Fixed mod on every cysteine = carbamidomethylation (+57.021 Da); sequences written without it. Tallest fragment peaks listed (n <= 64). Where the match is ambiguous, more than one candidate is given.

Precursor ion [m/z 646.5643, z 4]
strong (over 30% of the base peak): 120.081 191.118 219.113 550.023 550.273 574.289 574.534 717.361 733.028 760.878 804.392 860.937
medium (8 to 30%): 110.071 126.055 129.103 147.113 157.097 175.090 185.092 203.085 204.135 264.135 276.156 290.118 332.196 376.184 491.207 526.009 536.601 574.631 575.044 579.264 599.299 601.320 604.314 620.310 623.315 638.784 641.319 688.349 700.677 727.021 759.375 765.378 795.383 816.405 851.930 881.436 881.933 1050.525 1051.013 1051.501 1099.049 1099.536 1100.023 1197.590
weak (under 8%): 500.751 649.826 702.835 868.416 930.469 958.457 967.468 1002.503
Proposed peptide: MASPPPSGPPSAAHTPFHQSPVEEK
Certainty: near certain
Alternative assignments: none in contention
Modifications: none
Elemental formula: C114H171N31O36S
Theoretical neutral mass: 2582.2224 Da
Mass error: +2.2 ppm
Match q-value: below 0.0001
Protein match: Microtubule-associated protein 1A (Map1a, Q9QYR6)
Residues the ladder does not order: M1-A2, P6-S7, P10-H14, P16-H18, P21-V22
Marked peaks: 110.071 is H immonium, 120.081 is F immonium, 129.103 is y1-18, 147.113 is y1, 175.090 is a2, 203.085 is b2, 276.156 is y2, 290.118 is b3, 574.289 is y22^4, 599.299 is y10^2, 601.320 is y5, 620.310 is y17^3, 641.319 is y11-17^2, 649.826 is y11^2, 688.349 is y6, 700.677 is y20^3, 727.021 is b22^3, 733.028 is y21^3, 765.378 is y22^3, 816.405 is y7, 881.436 is y16^2, 881.933 is y16^2 M+1, 958.457 is y18^2, 1050.525 is y20^2, 1099.049 is y21^2, 1197.590 is y10

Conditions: The sample derives from Mus musculus. Recorded for this sample: material: primary myoblasts; genotype: floxed control (Tnf flox); time: 2 days differentiation; extract: cytoplasmic protein fraction. Protease used: trypsin. Mass spectrometer: Orbitrap Exploris 480. Fragmentation method: HCD.